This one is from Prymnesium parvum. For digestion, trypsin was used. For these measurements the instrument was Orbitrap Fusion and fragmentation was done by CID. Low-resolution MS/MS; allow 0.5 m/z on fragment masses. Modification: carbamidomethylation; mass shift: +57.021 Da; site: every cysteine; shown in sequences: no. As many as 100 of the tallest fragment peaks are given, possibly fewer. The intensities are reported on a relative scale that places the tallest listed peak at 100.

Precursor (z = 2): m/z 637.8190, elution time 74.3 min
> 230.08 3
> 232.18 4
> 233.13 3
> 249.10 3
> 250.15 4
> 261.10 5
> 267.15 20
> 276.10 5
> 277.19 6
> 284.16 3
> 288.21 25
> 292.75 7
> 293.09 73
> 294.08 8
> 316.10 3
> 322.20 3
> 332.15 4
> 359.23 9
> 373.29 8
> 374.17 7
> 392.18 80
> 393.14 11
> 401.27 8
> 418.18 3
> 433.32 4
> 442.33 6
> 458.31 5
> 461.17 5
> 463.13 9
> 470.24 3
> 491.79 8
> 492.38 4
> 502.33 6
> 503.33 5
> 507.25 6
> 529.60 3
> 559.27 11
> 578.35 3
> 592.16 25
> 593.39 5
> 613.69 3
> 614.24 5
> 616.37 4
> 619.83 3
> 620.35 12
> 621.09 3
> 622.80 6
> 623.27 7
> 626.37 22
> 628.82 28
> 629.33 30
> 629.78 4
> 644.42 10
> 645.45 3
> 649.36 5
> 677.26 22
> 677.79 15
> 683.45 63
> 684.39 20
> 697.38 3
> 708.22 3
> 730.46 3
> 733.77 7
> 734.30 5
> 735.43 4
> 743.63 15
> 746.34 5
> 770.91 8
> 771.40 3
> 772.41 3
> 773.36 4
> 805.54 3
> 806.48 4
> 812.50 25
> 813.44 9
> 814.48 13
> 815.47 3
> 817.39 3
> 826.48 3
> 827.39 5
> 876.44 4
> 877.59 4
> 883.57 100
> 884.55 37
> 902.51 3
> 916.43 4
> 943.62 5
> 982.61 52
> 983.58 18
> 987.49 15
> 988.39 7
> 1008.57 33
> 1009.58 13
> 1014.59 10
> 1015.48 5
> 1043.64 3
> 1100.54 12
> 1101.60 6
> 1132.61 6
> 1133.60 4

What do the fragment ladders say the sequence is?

The neutral mass is 1273.623 Da for the 2+ precursor at m/z 637.8190.

The y ladder begins at 19.018 (water plus a proton) and is read from the C-terminus:
y2 288.21: +269.19 = a gap, perhaps L/I + R
y3 359.23: +71.02 = A
y4 458.31: +99.08 = V
y? 644.42: +186.11 = a gap, perhaps W, or A + D, or E + G, or S + V
y? 814.48: +170.06 = a gap, perhaps A + V, or G + L/I
y? 943.62: +129.14 = E
y? 1014.59: +70.97 = A
Beyond the last y ion, up to the whole peptide (MH+): 260.04 = a gap, perhaps E + M, or F + L/I, or L/I + M(+15.99), or P + Y

From a start of one proton (1.007), the b ions read from the N-terminal end:
b2 261.10: +260.09 = a gap, perhaps E + M, or F + L/I, or L/I + M(+15.99), or P + Y
b3 332.15: +71.05 = A
b4 461.17: +129.02 = E
b? 746.34: +285.17 = a gap, perhaps E + R, or V + W
b? 817.39: +71.05 = A
b? 916.43: +99.04 = V
b? 987.49: +71.06 = A
b? 1100.54: +113.05 = L/I
Remaining mass between the last b ion and MH+ - H2O: 156.08 = R

From b 746.34, y 644.42 and the neutral mass: 115.12 = D

Together the steps give {260.09}AE{170.06}DAVALR, with each open stretch written as its mass. Leu and Ile weigh the same, so both are written L.

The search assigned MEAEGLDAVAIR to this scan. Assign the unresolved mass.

260.09 = ME (calculated 260.083)
170.06 = GL (calculated 170.106)
The peptide's calculated mass is 1273.634 Da.

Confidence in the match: near certain
Marked peaks: y(2) (288.21) | y(3) (359.23) | y(4) (458.31) | y(6) (644.42) | y(8) (814.48) | y(9) (943.62) | y(10) (1014.59) | b(2) (261.10) | b(3) (332.15) | b(4) (461.17) | b(7) (746.34) | b(8) (817.39) | b(9) (916.43) | b(10) (987.49) | b(11) (1100.54) | y(6)-H2O (626.37) | parent-H2O^2 (628.82) | y(6) isotope (645.45) | y(8) isotope (815.47) | b(10) isotope (988.39) | y(10) isotope (1015.48) | b(11) isotope (1101.60)